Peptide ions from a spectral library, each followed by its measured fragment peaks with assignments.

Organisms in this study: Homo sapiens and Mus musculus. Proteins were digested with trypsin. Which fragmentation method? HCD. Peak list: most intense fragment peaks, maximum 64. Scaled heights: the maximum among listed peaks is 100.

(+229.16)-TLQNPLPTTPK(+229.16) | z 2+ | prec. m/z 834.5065
{110.071, 6.8}
{173.150, 4.4}
{175.118, 7.6}
{175.156, 4.0}
{176.159, 7.5}
{178.297, 4.1}
{183.149, 6.6} "PL-CO internal"
{186.152, 4.7}
{188.159, 8.0}
{211.142, 4.2} "PL internal"
{224.783, 2.9}
{229.164, 2.9}
{230.170, 100.0} "cleaved tag"
{248.180, 23.2}
{264.132, 4.4}
{282.144, 6.1}
{287.191, 7.2}
{303.222, 14.8} "a1"
{315.260, 4.4}
{316.202, 3.4}
{317.202, 4.6}
{319.210, 3.4}
{323.136, 3.6}
{331.218, 44.9} "b1"
{343.253, 8.1}
{344.212, 3.0}
{376.274, 26.8} "y1"
{388.258, 3.3}
{400.275, 3.4}
{416.251, 6.5}
{416.307, 10.2} "a2"
{426.292, 5.5} "b2-H2O"
{442.321, 4.5}
{444.301, 31.5} "b2"
{461.329, 9.2}
{473.327, 97.0} "y2"
{522.320, 3.7}
{530.348, 5.6}
{544.363, 13.6} "a3"
{556.363, 5.8} "y3-H2O"
{572.358, 41.4} "b3"
{574.375, 14.6} "y3"
{641.384, 11.5}
{658.406, 17.8} "a4"
{675.426, 6.3} "y4"
{685.405, 4.5}
{686.277, 3.7}
{686.400, 61.7} "b4"
{728.452, 5.3}
{740.420, 3.3}
{740.912, 4.2}
{754.460, 5.2} "y5-H2O"
{770.448, 4.5}
{772.471, 53.6} "y5"
{783.452, 15.0} "b5"
{804.915, 5.1}
{825.983, 3.3} "precursor-NH3(2+)"
{851.500, 4.5}
{868.540, 10.5} "y6-NH3"
{878.511, 3.6}
{893.490, 3.6}
{896.535, 13.9} "b6"
{982.605, 14.5} "y7"
{1071.595, 4.0}
Estimated confidence: 0.99

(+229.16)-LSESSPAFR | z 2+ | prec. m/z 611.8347
{110.071, 44.9}
{120.081, 29.0} "Imm-F"
{136.076, 4.9}
{156.077, 20.5}
{158.092, 9.2} "y1-NH3"
{166.086, 4.4}
{169.097, 6.4}
{173.150, 4.9}
{175.119, 42.9} "y1"
{176.160, 5.5}
{188.160, 7.0}
{190.098, 7.2}
{225.098, 7.8}
{230.170, 100.0} "cleaved tag"
{235.118, 4.8}
{243.109, 11.0}
{248.181, 7.3}
{277.151, 10.8}
{301.244, 8.1}
{305.161, 17.7} "y2-NH3"
{315.260, 17.4} "a1"
{329.239, 8.9}
{343.255, 18.6} "b1"
{367.230, 12.8}
{376.276, 25.2}
{386.261, 16.7}
{430.287, 7.3} "b2"
{441.209, 15.2}
{473.251, 17.9} "y4-NH3"
{490.278, 10.2} "y4"
{505.318, 9.5}
{518.350, 4.5}
{521.329, 13.9}
{531.332, 5.5} "a3"
{549.324, 35.6}
{553.293, 16.4}
{559.329, 13.9} "b3"
{577.311, 5.5} "y5"
{579.860, 22.5}
{596.830, 7.7}
{602.832, 8.6} "precursor-H2O(2+)"
{606.368, 4.7}
{628.349, 4.6} "b4-H2O"
{646.360, 14.7} "b4"
{648.391, 9.7}
{664.342, 18.7} "y6"
{705.398, 8.4} "a5"
{715.381, 14.6} "b5-H2O"
{721.388, 4.8}
{722.372, 13.3}
{733.392, 33.7} "b5"
{735.416, 4.4}
{793.397, 13.5}
{818.443, 5.6}
{873.485, 7.5} "a7"
{880.413, 26.8} "y8"
{901.480, 24.1} "b7"
{937.481, 8.1}
{993.500, 11.6}
{1047.518, 5.3}
{1048.527, 8.7}
{1050.522, 4.8}
{1064.537, 17.3}
{1065.539, 43.8}
Estimated confidence: 0.99

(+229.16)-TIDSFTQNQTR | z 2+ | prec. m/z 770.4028
{120.081, 7.8} "Imm-F"
{158.092, 12.9} "y1-NH3"
{169.133, 10.5}
{173.149, 9.7}
{175.119, 38.3} "y1"
{175.156, 8.4}
{176.159, 9.3}
{186.153, 6.5}
{188.159, 13.7}
{226.082, 7.9}
{230.114, 10.7} "TQ internal"
{230.170, 100.0} "cleaved tag"
{243.109, 11.0} "QN internal"
{259.140, 11.2} "y2-NH3"
{276.167, 10.4} "y2"
{287.192, 14.6}
{303.223, 26.1} "a1"
{331.218, 54.2} "b1"
{344.156, 7.1} "TQN internal"
{369.187, 6.6}
{372.217, 14.8}
{376.276, 18.2}
{404.225, 8.4} "y3"
{416.307, 8.9} "a2"
{438.737, 6.1}
{444.303, 17.6} "b2"
{479.761, 7.4}
{484.216, 6.2}
{493.759, 15.5}
{501.242, 14.1} "y4-NH3"
{504.335, 14.5}
{515.283, 13.2}
{518.268, 9.1} "y4"
{529.277, 7.6}
{559.329, 77.6} "b3"
{579.801, 9.5}
{593.800, 13.9}
{628.349, 7.0} "b4-H2O"
{642.325, 8.7}
{646.357, 33.8} "b4"
{667.398, 10.2}
{747.382, 11.9}
{748.389, 19.9}
{761.392, 11.6} "precursor-H2O(2+)"
{761.892, 14.5} "precursor-NH3(2+)"
{765.433, 15.2} "a5"
{793.430, 31.3} "b5"
{850.456, 6.2}
{876.463, 11.3} "b6-H2O"
{894.464, 23.2}
{926.514, 8.6}
{981.474, 77.3} "y8"
{1022.533, 12.5} "b7"
{1096.501, 20.4} "y9"
{1136.578, 8.2} "b8"
{1158.594, 7.5}
{1209.585, 18.2} "y10"
{1310.631, 14.1}
{1364.645, 7.3}
{1365.650, 10.7}
{1367.658, 8.0}
{1381.669, 17.7}
{1382.668, 39.7}
{1385.676, 26.4}
Estimated confidence: 0.99

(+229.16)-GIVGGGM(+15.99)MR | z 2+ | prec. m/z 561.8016
{110.071, 1.9}
{112.087, 1.2} "Imm-R-NH3"
{158.092, 4.2} "y1-NH3"
{175.119, 17.9} "y1"
{175.156, 1.2}
{183.149, 1.7}
{188.159, 1.9}
{230.170, 19.4} "cleaved tag"
{259.197, 1.5} "a1"
{287.192, 6.3} "b1"
{289.133, 3.7} "y2-NH3"
{306.159, 3.2} "y2"
{307.197, 1.4}
{330.235, 1.8}
{358.229, 1.9}
{361.165, 1.2}
{368.229, 2.1}
{372.170, 1.2}
{372.281, 7.2} "a2"
{376.275, 3.7}
{377.237, 1.6}
{385.255, 26.0}
{400.275, 7.1} "b2"
{401.273, 2.3}
{404.747, 1.3}
{432.230, 1.4}
{471.348, 3.4} "a3"
{478.286, 1.9}
{479.281, 1.3}
{485.785, 17.6}
{492.793, 5.7}
{499.344, 4.8} "b3"
{499.799, 3.1}
{508.787, 3.5}
{520.795, 1.3}
{521.290, 1.4}
{529.802, 100.0} "precursor-CH4SO(2+)"
{543.234, 1.5}
{554.289, 3.6}
{556.365, 2.2} "b4"
{588.355, 1.2}
{604.362, 1.2}
{613.386, 2.3} "b5"
{631.433, 2.4}
{632.321, 1.5}
{659.329, 5.0} "y7-CH4SO"
{670.408, 11.4} "b6"
{675.351, 1.2}
{676.349, 17.6}
{722.341, 1.2}
{725.450, 2.3}
{753.443, 6.3} "b7-CH4SO"
{772.410, 1.9} "y8-CH4SO"
{817.443, 1.7} "b7"
{829.433, 3.7}
{856.482, 1.2}
{883.449, 1.1}
{884.467, 2.2}
{886.462, 1.4}
{900.466, 6.5}
{901.469, 13.0}
{964.533, 1.6}
{965.524, 3.8}
{967.535, 2.9}
Estimated confidence: 0.99

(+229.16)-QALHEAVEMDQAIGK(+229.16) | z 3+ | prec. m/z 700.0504
{110.071, 15.6} "Imm-H"
{175.118, 3.6}
{229.118, 3.7} "VE internal"
{230.169, 21.1} "cleaved tag"
{244.092, 5.6} "DQ internal"
{267.108, 3.1} "HE internal"
{300.155, 2.9} "EAV internal"
{315.130, 3.3} "DQA internal"
{320.136, 2.5}
{326.210, 13.6}
{340.208, 46.3} "b4(2+)"
{343.252, 2.6}
{358.107, 3.1}
{358.228, 11.2} "b1"
{375.133, 3.2} "MDQ internal"
{376.275, 15.4} "y1"
{390.732, 12.9}
{404.229, 2.6}
{404.729, 89.7} "b5(2+)"
{426.250, 5.3}
{429.265, 18.9} "b2"
{433.297, 79.9} "y2"
{440.248, 100.0} "b6(2+)"
{458.281, 3.3}
{471.312, 4.9}
{472.315, 8.4}
{475.784, 10.8}
{489.782, 23.9} "b7(2+)"
{514.356, 4.2} "a3"
{540.306, 3.2}
{542.350, 50.5} "b3"
{545.298, 2.5} "b8-H2O(2+)"
{546.381, 47.5} "y3"
{554.303, 34.3} "b8(2+)"
{617.419, 31.0} "y4"
{619.824, 2.7} "b9(2+)"
{620.324, 4.3}
{651.415, 4.1} "a4"
{668.836, 3.9}
{677.339, 15.9} "b10(2+)"
{677.839, 19.4} "b10(2+) iso1"
{679.409, 15.2} "b4"
{685.852, 4.6}
{686.358, 8.9}
{715.411, 3.4}
{728.451, 13.4} "y5-NH3"
{741.367, 4.5} "b11(2+)"
{741.868, 6.8} "b11(2+) iso1"
{745.477, 11.9} "y5"
{777.385, 3.0}
{808.449, 11.3} "b5"
{844.467, 3.8}
{860.504, 11.1} "y6"
{879.489, 10.6} "b6"
{943.521, 2.7}
{978.557, 5.2} "b7"
{991.544, 7.7} "y7"
{1107.599, 3.6} "b8"
{1108.607, 3.7} "b8 iso1"
{1120.588, 5.4} "y8"
{1242.647, 2.8}
{1243.651, 2.8}
{1353.671, 2.7} "b10"
{1354.667, 2.7} "b10 iso1"
Estimated confidence: 0.99